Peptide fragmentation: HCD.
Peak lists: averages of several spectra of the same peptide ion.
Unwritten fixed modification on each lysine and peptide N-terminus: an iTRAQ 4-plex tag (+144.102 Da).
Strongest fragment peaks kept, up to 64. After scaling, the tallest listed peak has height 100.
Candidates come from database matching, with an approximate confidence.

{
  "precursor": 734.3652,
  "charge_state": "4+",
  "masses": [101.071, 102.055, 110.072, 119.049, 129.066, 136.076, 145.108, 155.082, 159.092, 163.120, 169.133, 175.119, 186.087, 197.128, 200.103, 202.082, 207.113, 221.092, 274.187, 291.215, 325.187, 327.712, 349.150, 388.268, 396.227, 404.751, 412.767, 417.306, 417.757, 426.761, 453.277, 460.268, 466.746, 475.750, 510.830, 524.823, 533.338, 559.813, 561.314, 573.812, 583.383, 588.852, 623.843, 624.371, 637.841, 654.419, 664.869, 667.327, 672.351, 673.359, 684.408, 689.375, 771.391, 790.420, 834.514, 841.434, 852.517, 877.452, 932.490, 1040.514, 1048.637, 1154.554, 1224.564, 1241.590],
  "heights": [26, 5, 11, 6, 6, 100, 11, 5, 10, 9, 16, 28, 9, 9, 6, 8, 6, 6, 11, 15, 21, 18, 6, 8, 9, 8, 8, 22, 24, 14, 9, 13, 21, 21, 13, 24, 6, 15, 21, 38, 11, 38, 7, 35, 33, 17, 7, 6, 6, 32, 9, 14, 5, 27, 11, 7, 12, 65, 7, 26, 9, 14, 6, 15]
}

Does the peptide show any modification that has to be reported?
Yes, report phosphorylation on S3.

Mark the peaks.
136.08 = immonium Y; 877.45 = y7; 588.85 = b9-H3PO4++; 573.81 = b8++; 624.37 = b10-H3PO4++; 637.84 = b9++; 673.36 = b10++; 175.12 = y1; 790.42 = y6; 101.07 = immonium Q; 1040.51 = y8; 524.82 = b8-H3PO4++; 417.31 = b1; 325.19 = int PVQ; 475.75 = b6++; 561.31 = y4; 466.75 = b6-H2O++; 327.71 = b4-H3PO4++; 654.42 = b4-H3PO4; 169.13 = int PV-CO; 1241.59 = y10; 1154.55 = y9; 426.76 = b6-H3PO4++; 689.38 = y5; 460.27 = y3; 852.52 = b6-H3PO4; 274.19 = y2; 145.11 = cleaved tag; 583.38 = b3-H3PO4; 159.09 = immonium W; 186.09 = int GQ; 396.23 = int PVQA; 197.13 = int PV; 1048.64 = b8-H3PO4; 202.08 = int SN; 932.49 = b6-H2O; 1224.56 = y10-NH3; 221.09 = int YG; 349.15 = int YGQ; 672.35 = y5-NH3; 200.10 = int QA

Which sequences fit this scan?
KPS[Phospho]APTPVQAYGQSNYSTQTWVR
Certainty: 0.95

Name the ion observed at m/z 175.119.
m/z 175.119 is identified as y1, representing the last residue (R), charge 1+.

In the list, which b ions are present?
b1, b6, b8, b9 and b10.